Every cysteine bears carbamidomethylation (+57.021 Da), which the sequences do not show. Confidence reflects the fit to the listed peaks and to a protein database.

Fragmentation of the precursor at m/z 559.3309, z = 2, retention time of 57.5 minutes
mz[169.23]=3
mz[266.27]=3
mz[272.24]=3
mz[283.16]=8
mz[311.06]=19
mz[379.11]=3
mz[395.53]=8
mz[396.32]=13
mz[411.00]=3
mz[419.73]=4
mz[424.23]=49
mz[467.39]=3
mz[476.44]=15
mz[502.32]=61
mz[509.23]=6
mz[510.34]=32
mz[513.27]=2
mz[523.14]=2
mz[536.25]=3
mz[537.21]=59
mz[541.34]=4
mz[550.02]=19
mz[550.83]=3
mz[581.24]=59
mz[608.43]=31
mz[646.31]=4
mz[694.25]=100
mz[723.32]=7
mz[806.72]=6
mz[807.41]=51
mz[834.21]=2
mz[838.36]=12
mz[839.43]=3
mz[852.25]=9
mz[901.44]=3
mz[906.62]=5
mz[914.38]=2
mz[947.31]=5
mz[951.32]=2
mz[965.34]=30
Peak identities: y2 at 266.27, y4 at 510.34, y5 at 581.24, y6 at 694.25, y7 at 807.41, y8 at 906.62, y9^2 at 502.32, b4 at 311.06, b5 at 424.23, b6 at 537.21, b7 at 608.43, b8 at 723.32, b9 at 852.25, b10 at 965.34, b9-H2O at 834.21, b10-H2O at 947.31, a4 at 283.16, a6 at 509.23, prec-H2O^2 at 550.02
Rank 1: GGPVILADEIK[Label:13C(6)] (secure, 99%)
Mods: a heavy SILAC label on K11
Chemical formula: C44[13C]6H86N12O16
Mass error: -1.2 ppm
Bond coverage: 9 of 10
Protein match: Arfaptin-1 (Arfip1, G5E8V9)
Organism: Mus musculus

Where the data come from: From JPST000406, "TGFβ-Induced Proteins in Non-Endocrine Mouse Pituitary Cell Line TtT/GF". The sample was obtained from Mus musculus. Sample details: strain: TtT/GF; material: cultured cells; silac mix: vehicle (light) and TGFβ (heavy); fraction: fraction 4. Digestion: trypsin. Note that the instrument was LTQ Orbitrap. Low-resolution MS/MS; allow 0.5 m/z on fragment masses.